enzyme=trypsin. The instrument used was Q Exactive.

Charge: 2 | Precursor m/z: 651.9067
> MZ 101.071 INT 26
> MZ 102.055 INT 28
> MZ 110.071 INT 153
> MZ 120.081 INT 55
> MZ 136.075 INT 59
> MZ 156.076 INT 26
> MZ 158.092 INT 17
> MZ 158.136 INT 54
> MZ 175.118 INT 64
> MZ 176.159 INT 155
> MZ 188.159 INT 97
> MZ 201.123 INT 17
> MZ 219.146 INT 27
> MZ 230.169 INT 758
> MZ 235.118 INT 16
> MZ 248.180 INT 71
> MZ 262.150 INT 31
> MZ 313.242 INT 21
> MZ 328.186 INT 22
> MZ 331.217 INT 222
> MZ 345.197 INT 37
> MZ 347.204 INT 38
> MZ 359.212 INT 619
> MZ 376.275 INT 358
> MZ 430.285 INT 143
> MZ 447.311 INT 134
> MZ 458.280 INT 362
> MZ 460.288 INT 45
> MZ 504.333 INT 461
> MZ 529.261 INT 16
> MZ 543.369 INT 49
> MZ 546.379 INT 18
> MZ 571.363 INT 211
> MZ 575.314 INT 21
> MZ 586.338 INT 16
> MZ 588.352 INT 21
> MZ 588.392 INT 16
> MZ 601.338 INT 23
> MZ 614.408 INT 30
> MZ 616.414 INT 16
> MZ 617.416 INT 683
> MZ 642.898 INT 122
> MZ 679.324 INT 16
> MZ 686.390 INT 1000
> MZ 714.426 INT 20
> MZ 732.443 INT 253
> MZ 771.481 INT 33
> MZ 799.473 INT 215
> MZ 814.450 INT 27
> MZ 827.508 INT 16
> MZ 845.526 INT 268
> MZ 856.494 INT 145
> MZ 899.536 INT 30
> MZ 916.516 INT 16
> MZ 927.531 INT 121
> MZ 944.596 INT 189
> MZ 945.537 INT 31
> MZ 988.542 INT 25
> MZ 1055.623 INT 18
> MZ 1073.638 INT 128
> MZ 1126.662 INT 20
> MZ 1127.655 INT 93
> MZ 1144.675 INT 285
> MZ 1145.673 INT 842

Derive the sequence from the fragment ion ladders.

For the precursor at m/z 651.9067 in charge state 2+, the neutral mass is 1301.799 Da.

y series, C-terminal end first, starting from the mass of water plus a proton (19.018):
y1 376.275: +357.257 = K(+229.16)
y2 447.311: +71.036 = A
y3 504.333: +57.022 = G
y4 617.416: +113.083 = L/I
y5 732.443: +115.027 = D
y6 845.526: +113.083 = L/I
y7 944.596: +99.070 = V
Gap between the last y ion and the whole peptide (MH+): 358.21 = E with the terminal +229.16

Start at 1.007 (a proton) and follow the b series from the N-terminus:
b1 359.212: +358.205 = E with the terminal +229.16
b2 458.280: +99.068 = V
b3 571.363: +113.083 = L/I
b4 686.390: +115.027 = D
b5 799.473: +113.083 = L/I
b6 856.494: +57.021 = G
b7 927.531: +71.037 = A
Subtracting water and the last b ion from MH+: 357.26 = K(+229.16)

Record: peptide (tmt)-EVLDIGAK(tmt), matched; mass 1301.796 Da, calculated. These steps cannot tell L from I.

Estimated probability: 99%
Peak assignments:
  102.055 imm E
  230.169 intact tag
  328.186 int. VLD
  331.217 a(1)
  359.212 b(1)
  376.275 y(1)
  430.285 a(2)
  447.311 y(2)
  458.280 b(2)
  504.333 y(3)
  543.369 a(3)
  571.363 b(3)
  617.416 y(4)
  642.898 prec-H2O(2+)
  686.390 b(4)
  714.426 y(5)-H2O
  732.443 y(5)
  771.481 a(5)
  799.473 b(5)
  845.526 y(6)
  856.494 b(6)
  899.536 a(7)
  927.531 b(7)
  944.596 y(7)